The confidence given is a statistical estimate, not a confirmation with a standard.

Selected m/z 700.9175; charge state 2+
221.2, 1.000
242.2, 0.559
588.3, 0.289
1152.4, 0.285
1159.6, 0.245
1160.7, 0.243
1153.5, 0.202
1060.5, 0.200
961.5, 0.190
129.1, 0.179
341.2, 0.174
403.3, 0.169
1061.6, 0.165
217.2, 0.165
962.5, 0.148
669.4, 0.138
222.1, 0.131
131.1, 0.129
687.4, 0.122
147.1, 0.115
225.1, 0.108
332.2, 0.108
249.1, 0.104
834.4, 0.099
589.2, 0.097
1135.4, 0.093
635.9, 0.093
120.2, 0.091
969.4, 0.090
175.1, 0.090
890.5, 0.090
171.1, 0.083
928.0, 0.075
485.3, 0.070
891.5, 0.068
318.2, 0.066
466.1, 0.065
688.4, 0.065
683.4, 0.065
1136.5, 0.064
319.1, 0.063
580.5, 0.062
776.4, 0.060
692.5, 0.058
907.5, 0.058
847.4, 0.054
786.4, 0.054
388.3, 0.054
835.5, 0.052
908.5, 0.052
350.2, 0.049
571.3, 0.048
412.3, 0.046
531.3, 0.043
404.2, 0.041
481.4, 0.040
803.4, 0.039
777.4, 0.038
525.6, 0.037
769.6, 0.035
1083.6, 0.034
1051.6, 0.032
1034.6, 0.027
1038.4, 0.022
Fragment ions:
- y1, 147.1
- y3, 388.3
- y6, 803.4
- y7, 890.5
- y8, 961.5
- y8^2+, 481.4
- y9, 1060.5
- y10, 1159.6
- b2, 242.2
- b3, 341.2
- y1-H2O, 129.1
- y6-NH3, 786.4
- b2-NH3, 225.1
- a4, 412.3
- y8 iso1, 962.5
- y9 iso1, 1061.6
Assignment: LQVVASQWTLKK, probability 0.99
Formula: C65H109N17O17
Calculated mass: 1399.8187 Da
Precursor mass error: +1.2 ppm
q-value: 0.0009
Protein's organism: Homo sapiens
Measured neutral mass: 1399.820 Da

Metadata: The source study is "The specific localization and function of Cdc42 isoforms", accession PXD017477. Organism of origin: Homo sapiens. Proteolysis was carried out with trypsin. Instrument: Orbitrap Fusion; fragmentation: HCD. MS2 resolution: low (0.5 m/z tolerance).